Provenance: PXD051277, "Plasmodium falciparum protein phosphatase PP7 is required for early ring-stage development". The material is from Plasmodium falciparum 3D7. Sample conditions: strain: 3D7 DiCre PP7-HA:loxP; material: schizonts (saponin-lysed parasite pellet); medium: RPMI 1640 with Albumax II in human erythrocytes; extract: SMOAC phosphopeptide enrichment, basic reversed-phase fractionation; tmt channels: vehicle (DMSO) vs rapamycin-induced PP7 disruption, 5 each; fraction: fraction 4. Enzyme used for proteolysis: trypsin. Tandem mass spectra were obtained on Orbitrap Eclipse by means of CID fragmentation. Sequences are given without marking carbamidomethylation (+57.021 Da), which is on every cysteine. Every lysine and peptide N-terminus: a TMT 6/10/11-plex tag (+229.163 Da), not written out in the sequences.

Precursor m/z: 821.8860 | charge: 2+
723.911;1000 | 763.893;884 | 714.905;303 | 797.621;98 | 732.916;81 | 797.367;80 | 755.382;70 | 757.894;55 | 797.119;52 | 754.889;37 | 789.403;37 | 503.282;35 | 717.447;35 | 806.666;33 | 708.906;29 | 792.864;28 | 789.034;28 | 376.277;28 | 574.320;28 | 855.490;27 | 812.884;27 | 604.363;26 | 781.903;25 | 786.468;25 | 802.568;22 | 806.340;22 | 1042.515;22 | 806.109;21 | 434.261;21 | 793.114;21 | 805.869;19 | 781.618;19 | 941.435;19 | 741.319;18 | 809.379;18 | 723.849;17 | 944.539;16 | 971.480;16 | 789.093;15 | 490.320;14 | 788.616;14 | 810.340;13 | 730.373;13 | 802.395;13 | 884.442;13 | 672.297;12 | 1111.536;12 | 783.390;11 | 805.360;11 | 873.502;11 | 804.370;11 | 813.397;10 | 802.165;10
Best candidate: GFS[Phospho]ASS[Phospho]LNNK
Match confidence: leaning, 80%
Other candidates: GFS[Phospho]AS[Phospho]SLNNK, doubtful, 10%
Explained peaks, taking the likeliest candidate: {"y1": 376.28, "b2": 434.26, "y2": 490.32, "b3-H3PO4": 503.28, "b4-H3PO4": 574.32, "y3": 604.36, "b4": 672.30, "y4": 717.45, "b5-H2O": 741.32, "y5-H3PO4": 786.47, "parent-H2O++": 812.88, "y6-H3PO4": 873.50, "y5": 884.44, "b7-H3PO4": 941.44, "y7-H3PO4": 944.54, "y6": 971.48, "y7": 1042.52, "y8-H3PO4": 1111.54}